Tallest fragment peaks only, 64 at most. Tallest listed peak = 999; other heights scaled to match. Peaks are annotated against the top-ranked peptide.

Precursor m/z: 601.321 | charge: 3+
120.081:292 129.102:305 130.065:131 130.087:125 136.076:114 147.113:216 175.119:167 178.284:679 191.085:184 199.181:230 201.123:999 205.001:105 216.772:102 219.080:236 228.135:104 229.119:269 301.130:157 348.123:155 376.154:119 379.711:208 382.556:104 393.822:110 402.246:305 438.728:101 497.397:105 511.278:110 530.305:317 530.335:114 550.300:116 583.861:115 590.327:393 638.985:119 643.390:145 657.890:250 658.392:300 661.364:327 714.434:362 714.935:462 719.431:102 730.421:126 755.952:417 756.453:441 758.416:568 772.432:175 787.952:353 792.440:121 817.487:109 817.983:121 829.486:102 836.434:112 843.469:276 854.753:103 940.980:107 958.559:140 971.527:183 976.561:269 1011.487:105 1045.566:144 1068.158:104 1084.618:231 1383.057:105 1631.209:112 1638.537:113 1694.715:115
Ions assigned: 175.12 = y1 +R, 402.25 = y4 +GAV, 530.31 = y5 +Q, 643.39 = y6 +L, 772.43 = y7 +E, 843.47 = y8 +A, 971.53 = y9 +Q, 1084.62 = y10 +L, 792.44 = y14²⁺, 219.08 = b2 +M[Oxidation]A, 348.12 = b3 +E, 191.09 = a2
Suggested sequence: M[Oxidation]AELEKLQAELQGAVR
Confidence in the match: 99%
Mods: oxidation on M1 | Chemical formula: C76H132N22O26S | Calculated monoisotopic mass: 1800.9404 Da | Intensity explained: 18% | Backbone bonds with an ion: 10 of 15 | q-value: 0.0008 | Protein match: E3 ubiquitin-protein ligase BRE1B (RNF40, O75150) | Organism: Homo sapiens | Order not shown by the fragments: M1-A2, L4-K6, G13-V15

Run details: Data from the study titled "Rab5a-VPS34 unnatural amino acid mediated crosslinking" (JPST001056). Origin (species): Homo sapiens. Recorded for this sample: material: SDS-PAGE gel band of crosslinked product (~126 kDa); treatment: crosslinking with Rab5a(Q79L)-GTP carrying BrCO6K at position 84; crosslinking partner: VPS34 complex II. Enzymatic digestion was performed using trypsin. The spectra were recorded on Orbitrap Fusion Lumos.